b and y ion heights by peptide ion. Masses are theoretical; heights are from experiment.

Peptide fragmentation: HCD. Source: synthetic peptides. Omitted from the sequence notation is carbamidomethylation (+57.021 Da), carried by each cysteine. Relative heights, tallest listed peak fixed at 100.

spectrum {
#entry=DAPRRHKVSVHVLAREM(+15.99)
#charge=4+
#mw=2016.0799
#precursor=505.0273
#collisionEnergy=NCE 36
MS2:
166.053:4.0 = y1
187.071:1.0 = b2
298.667:3.0 = b5 2+
318.163:3.0 = y5 2+
367.697:5.0 = y6 2+
428.574:100.0 = b11 3+
428.908:67.0 = y11 3+
436.226:5.0 = y7 2+
451.197:2.0 = y3
461.597:33.0 = b12 3+
474.594:1.0 = y12 3+
480.778:1.0 = b8 2+
499.292:6.0 = b13 3+
522.234:27.0 = y4
522.971:1.0 = b14 3+
573.828:7.0 = b10 2+
635.318:41.0 = y5
642.358:51.0 = b11 2+
642.858:32.0 = y11 2+
691.892:3.0 = b12 2+
734.387:10.0 = y6
}

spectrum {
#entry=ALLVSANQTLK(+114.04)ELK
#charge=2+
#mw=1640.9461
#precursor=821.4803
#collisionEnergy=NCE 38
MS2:
147.113:12.0 = y1
185.128:100.0 = b2
260.197:10.0 = y2
298.213:64.0 = b3
389.239:11.0 = y3
397.281:4.0 = b4
631.377:40.0 = y4
744.461:21.0 = y5
845.509:21.0 = y6
973.568:8.0 = y7
1087.611:17.0 = y8
1158.648:13.0 = y9
1245.680:33.0 = y10
1344.748:10.0 = y11
1457.832:2.0 = y12
}

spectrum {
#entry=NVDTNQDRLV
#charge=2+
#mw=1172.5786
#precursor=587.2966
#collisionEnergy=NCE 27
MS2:
118.086:1.0 = y1
214.119:32.0 = b2
231.170:2.0 = y2
329.146:7.0 = b3
387.271:5.0 = y3
430.193:4.0 = b4
472.215:5.0 = b8 2+
480.741:1.0 = y8 2+
502.298:7.0 = y4
528.757:3.0 = b9 2+
530.275:3.0 = y9 2+
630.357:7.0 = y5
672.295:1.0 = b6
744.400:13.0 = y6
845.448:22.0 = y7
943.423:8.0 = b8
960.474:100.0 = y8
}

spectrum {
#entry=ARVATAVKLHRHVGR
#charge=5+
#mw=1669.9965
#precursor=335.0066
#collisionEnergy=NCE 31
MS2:
175.119:56.0 = y1
228.146:63.0 = b2
232.140:11.0 = y2
312.688:15.0 = y5 2+
327.214:37.0 = b3
331.209:14.0 = y3
334.874:21.0 = y8 3+
335.206:16.0 = b7 2+
367.897:14.0 = y9 3+
381.218:36.0 = y6 2+
391.576:6.0 = y10 3+
398.251:22.0 = b4
425.258:5.0 = y11 3+
437.760:76.0 = y7 2+
468.268:17.0 = y4
499.299:4.0 = b5
501.807:100.0 = y8 2+
551.341:44.0 = y9 2+
570.336:4.0 = b6
586.860:16.0 = y10 2+
}